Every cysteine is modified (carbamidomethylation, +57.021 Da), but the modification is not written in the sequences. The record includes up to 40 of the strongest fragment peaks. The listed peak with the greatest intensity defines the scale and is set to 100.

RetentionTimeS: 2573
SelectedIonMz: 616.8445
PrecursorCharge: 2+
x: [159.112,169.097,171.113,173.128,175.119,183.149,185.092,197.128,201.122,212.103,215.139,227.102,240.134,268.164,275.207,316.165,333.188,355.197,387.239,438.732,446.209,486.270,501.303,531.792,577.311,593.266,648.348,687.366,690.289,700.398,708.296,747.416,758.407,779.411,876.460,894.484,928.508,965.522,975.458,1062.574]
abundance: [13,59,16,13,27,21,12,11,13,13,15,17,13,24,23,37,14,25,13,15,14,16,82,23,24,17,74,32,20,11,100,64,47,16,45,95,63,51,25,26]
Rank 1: GIPAFVAMLGTR (99%)
Modified residues: none; Calculated mass: 1231.6747 Da; Error: -0.2 ppm; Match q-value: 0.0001; Observed mass: 1231.674 Da; Stretches of unproven order: G1-I2, M8-L9, G10-T11
Fragment annotation:
* 169.097 = int(PA)
* 171.113 = b2
* 175.119 = y1
* 268.164 = b3
* 316.165 = int(PAF)
* 333.188 = y3
* 486.270 = b5
* 531.792 = y10^2+
* 577.311 = y5
* 648.348 = y6
* 747.416 = y7
* 894.484 = y8
* 965.522 = y9
* 1062.574 = y10

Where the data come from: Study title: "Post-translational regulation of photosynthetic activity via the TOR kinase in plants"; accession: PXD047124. In terms of species, the sample is from Nicotiana benthamiana. Sample conditions: material: leaf; treatment: biotin labelling; extract: streptavidin enrichment of biotinylated proteins. The peptides result from digestion with trypsin. Mass spectrometer: Q Exactive. Fragmentation method: HCD.